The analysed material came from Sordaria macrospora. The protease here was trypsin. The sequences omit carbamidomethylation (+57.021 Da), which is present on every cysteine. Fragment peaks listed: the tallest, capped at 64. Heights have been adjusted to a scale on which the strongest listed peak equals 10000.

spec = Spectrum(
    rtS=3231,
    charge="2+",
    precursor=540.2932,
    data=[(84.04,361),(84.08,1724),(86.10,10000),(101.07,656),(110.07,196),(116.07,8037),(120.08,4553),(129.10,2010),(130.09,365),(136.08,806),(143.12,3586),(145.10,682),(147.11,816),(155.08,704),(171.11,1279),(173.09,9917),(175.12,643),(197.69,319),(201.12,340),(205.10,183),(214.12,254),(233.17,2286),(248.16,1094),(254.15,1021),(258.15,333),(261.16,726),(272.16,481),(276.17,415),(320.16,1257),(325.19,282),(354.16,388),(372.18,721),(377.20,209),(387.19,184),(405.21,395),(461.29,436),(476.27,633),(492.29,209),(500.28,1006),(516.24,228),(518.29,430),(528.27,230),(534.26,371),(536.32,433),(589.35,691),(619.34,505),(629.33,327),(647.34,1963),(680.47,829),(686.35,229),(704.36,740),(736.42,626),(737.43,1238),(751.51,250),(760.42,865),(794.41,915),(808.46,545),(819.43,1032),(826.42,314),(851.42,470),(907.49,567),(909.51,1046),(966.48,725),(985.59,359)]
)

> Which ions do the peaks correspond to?
| m/z | ion |
|---|---|
| 116.07 | y1 +P |
| 173.09 | y2 +G |
| 320.16 | y3 +F |
| 819.43 | y7 |
| 966.48 | y8 +F |
| 261.16 | b2 +IF |
| 518.29 | b4 +KE |
| 647.34 | b5 +E |
| 760.42 | b6 +I |
| 907.49 | b7 +F |
| 155.08 | y2-H2O |
| 629.33 | b5-H2O |
| 233.17 | a2 |
| 205.10 | int. FG |
| 258.15 | int. KE |
| 276.17 | int. FK |
| 354.16 | int. EEI-H2O |
| 372.18 | int. EEI |
| 387.19 | int. KEE |
| 405.21 | int. FKE |
| 534.26 | int. FKEE |
| 84.04 | immonium E-H2O |
| 84.08 | immonium K-NH3 |
| 86.10 | immonium L/I |
| 120.08 | immonium F |

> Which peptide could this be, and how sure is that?
#1 IFKEEIFGP, high, 99%